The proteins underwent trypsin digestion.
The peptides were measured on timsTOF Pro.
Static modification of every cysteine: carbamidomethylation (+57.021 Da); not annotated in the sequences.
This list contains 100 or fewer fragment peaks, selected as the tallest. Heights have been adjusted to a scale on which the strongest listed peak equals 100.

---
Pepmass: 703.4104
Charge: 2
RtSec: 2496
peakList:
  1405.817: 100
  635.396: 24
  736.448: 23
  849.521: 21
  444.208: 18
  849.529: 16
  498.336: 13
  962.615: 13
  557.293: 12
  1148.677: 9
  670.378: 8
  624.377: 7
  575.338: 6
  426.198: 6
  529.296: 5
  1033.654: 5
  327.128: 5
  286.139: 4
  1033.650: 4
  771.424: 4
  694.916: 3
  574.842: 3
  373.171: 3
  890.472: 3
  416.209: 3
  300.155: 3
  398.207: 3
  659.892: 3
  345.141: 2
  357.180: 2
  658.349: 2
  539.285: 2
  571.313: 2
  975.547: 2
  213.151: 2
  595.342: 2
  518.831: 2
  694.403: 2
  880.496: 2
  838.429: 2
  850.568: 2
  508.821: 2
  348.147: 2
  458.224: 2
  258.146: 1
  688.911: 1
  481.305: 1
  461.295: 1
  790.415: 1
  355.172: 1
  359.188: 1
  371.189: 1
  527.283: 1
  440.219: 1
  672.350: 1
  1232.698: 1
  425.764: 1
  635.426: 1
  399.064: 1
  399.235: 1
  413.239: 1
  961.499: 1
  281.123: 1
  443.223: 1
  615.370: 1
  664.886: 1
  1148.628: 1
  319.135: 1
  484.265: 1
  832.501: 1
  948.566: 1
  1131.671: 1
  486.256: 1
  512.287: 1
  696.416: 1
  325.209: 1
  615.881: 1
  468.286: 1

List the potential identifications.
SAVDAILTHPLIR (0.99)

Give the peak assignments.
1405.817 parent | 635.396 y5 | 736.448 y6 | 444.208 b5 | 849.529 y7 | 498.336 y4 | 962.615 y8 | 557.293 b6 | 1148.677 y10 | 670.378 b7 | 624.377 y11^2 | 426.198 b5-H2O | 529.296 a6 | 286.139 int. AVD | 1033.650 y9 | 771.424 b8 | 574.842 y10^2 | 373.171 b4 | 890.472 b9-H2O | 300.155 int. DAI | 659.892 y12^2 | 539.285 b6-H2O | 694.403 parent-H2O^2 | 508.821 y9-NH3^2 | 258.146 b3 | 413.239 int. DAIL | 615.370 y11-H2O^2 | 832.501 y7-NH3